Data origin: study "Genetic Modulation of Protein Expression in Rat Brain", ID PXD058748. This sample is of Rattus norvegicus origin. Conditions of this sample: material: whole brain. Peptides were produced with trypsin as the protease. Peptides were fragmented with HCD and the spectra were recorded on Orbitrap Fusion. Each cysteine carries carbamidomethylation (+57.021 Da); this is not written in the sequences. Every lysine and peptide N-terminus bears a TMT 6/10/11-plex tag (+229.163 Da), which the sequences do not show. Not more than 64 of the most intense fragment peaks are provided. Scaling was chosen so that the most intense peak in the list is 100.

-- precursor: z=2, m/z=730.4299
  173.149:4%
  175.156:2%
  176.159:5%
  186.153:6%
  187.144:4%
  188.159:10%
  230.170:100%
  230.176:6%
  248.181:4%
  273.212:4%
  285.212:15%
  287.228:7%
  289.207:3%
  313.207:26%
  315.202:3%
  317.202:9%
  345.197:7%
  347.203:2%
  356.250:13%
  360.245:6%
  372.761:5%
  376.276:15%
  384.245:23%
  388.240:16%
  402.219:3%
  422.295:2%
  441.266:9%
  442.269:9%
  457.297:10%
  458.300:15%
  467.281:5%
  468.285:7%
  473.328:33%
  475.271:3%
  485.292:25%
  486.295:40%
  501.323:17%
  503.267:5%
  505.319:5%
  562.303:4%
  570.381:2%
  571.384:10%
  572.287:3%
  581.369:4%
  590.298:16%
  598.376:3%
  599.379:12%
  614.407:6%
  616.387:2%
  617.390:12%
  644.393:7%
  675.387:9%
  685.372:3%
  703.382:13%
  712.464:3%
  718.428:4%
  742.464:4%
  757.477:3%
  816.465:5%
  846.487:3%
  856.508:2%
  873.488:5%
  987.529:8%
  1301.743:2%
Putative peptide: DGTSLLGNPK
Match confidence: 0.99
Matched intensity: 40%
Bond coverage: 9 of 9
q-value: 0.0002
Precursor neutral mass: 1458.845 Da
Residues the ladder does not order: none
Peaks accounted for:
| m/z | ion |
|---|---|
| 376.276 | y(1) |
| 473.328 | y(2) |
| 644.393 | y(4) |
| 757.477 | y(5) |
| 345.197 | b(1) |
| 402.219 | b(2) |
| 503.267 | b(3) |
| 590.298 | b(4) |
| 703.382 | b(5) |
| 816.465 | b(6) |
| 873.488 | b(7) |
| 987.529 | b(8) |
| 572.287 | b(4)-H2O |
| 685.372 | b(5)-H2O |
| 317.202 | a(1) |
| 475.271 | a(3) |
| 562.303 | a(4) |
| 675.387 | a(5) |
| 230.170 | tag ion |